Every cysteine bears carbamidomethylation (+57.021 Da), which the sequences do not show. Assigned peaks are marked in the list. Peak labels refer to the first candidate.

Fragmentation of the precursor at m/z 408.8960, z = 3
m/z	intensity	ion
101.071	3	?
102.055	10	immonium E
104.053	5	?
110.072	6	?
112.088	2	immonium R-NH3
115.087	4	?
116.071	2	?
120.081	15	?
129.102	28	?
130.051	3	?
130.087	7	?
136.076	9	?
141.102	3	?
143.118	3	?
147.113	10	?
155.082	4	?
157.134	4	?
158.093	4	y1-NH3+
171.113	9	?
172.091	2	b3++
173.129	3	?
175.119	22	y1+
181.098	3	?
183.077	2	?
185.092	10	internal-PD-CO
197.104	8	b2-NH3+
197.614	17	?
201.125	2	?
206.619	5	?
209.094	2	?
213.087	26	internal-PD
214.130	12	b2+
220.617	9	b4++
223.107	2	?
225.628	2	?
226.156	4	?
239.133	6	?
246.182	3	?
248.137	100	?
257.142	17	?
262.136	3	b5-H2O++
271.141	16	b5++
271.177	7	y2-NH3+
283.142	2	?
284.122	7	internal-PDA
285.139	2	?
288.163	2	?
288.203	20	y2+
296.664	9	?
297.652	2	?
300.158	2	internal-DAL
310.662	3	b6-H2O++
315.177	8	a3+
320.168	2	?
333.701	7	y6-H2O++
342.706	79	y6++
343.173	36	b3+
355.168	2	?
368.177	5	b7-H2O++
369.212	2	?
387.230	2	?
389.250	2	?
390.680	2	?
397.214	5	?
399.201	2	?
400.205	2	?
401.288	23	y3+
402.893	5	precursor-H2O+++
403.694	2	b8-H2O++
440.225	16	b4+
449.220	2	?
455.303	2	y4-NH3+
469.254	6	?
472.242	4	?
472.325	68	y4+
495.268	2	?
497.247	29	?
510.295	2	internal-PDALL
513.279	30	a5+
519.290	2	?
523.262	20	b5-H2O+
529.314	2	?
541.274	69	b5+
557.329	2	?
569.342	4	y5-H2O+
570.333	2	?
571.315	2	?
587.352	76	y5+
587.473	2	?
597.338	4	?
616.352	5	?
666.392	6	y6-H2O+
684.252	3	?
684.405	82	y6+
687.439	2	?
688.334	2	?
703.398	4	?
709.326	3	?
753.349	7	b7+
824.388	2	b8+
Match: GREPTPDALLR, 0.99
Molecular formula: C52H89N17O17; Explained intensity: 64%; Cleavages seen: 9 of 10; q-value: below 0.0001; Observed mass: 1223.666 Da; Residues the ladder does not order: G1-R2

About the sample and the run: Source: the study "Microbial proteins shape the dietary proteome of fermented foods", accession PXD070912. The sample: material: tempeh; extract: SDS lysate, S-Trap tryptic peptides. The proteins were cleaved with trypsin. Setup: Orbitrap Exploris 480, HCD.